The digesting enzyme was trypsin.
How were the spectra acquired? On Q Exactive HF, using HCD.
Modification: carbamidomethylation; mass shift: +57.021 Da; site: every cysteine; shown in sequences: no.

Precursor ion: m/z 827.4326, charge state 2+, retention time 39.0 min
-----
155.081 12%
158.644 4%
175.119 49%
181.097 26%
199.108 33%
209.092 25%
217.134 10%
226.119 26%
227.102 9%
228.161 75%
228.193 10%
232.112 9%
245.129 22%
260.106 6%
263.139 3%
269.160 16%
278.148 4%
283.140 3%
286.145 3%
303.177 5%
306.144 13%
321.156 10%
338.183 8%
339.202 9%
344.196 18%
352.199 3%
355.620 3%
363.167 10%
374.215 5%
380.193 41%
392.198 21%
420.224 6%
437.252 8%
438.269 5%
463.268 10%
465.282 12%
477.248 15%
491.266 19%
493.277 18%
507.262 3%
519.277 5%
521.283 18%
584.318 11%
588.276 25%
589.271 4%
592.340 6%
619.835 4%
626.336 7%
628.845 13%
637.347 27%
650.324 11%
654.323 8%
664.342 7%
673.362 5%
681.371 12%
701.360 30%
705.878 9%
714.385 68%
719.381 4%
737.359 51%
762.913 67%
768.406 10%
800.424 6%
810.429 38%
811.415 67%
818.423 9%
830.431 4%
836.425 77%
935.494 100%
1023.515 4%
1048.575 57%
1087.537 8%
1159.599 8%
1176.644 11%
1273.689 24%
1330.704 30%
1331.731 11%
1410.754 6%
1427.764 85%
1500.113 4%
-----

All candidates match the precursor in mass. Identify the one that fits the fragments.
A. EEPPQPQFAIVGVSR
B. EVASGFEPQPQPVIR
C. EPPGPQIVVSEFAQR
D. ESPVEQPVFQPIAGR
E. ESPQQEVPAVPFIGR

Option C. Matched b and y fragment ions: 2 for A, 2 for B, 17 for C, 3 for D and 2 for E.

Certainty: confident, 99%
Peak assignments:
mz,ion
155.081,int. PG
175.119,y1
199.108,a2
209.092,b2-H2O
226.119,int. PQ
227.102,b2
283.140,int. GPQ
303.177,y2
306.144,b3-H2O
339.202,int. PQI
363.167,b4-H2O
374.215,y3
380.193,int. PGPQ
438.269,int. PQIV
477.248,int. PPGPQ
493.277,int. PGPQI
521.283,y4
588.276,b6-H2O
637.347,y11^2
650.324,y5
701.360,b7-H2O
705.878,y13-NH3^2
714.385,y13^2
737.359,y6
762.913,y14^2
800.424,b8-H2O
818.423,prec-H2O^2
836.425,y7
935.494,y8
1048.575,y9
1159.599,y10-NH3
1176.644,y10
1273.689,y11
1330.704,y12
1427.764,y13